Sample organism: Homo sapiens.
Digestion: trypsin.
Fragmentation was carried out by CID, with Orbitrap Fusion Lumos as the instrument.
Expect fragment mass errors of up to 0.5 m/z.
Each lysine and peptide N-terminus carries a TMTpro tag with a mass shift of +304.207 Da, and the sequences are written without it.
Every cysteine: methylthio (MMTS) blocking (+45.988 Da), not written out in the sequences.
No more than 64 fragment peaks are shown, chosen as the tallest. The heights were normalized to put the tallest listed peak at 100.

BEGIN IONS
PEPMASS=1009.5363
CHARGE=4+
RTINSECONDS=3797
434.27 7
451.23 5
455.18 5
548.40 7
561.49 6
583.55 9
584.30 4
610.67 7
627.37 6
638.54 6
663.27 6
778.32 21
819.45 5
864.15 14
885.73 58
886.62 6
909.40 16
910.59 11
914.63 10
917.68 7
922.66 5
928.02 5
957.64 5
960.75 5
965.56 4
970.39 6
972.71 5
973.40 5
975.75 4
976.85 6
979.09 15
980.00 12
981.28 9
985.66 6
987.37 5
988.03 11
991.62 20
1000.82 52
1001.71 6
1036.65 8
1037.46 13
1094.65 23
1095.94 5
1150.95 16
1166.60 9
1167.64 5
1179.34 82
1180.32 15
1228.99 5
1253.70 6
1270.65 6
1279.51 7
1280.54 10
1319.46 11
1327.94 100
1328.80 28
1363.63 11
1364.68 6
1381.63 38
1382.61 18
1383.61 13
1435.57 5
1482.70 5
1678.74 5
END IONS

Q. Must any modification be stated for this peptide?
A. None to report.

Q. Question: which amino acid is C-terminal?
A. The residue is lysine (K).

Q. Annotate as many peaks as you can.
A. 451.23 -> y(1), 561.49 -> y(4)^2+, 638.54 -> y(6)^2+, 663.27 -> b(4), 778.32 -> b(5), 864.15 -> y(10)^2+, 885.73 -> y(19)^3+, 909.40 -> b(6), 910.59 -> b(6) M+1, 914.63 -> y(11)^2+, 973.40 -> b(16)-H2O^2+, 979.09 -> y(12)^2+, 1036.65 -> y(13)^2+, 1037.46 -> b(7), 1150.95 -> y(15)^2+, 1166.60 -> b(8), 1167.64 -> b(8) M+1, 1179.34 -> y(16)^2+, 1228.99 -> y(17)^2+, 1253.70 -> b(9), 1279.51 -> y(18)^2+, 1327.94 -> y(19)^2+, 1363.63 -> b(10)-H2O, 1364.68 -> b(10)-H2O M+1, 1381.63 -> b(10), 1382.61 -> b(10) M+1, 1435.57 -> y(21)^2+, 1678.74 -> b(13)

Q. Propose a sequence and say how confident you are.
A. EAGTDMQESQPTVGLDDETPQLLGPTHKK
Probability correct: 99%

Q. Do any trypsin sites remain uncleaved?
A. 1 (after K28).

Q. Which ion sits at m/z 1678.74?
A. What appears at m/z 1678.74 is b(13), namely the first 13 residues (EAGTDMQESQPTV), charge 1+.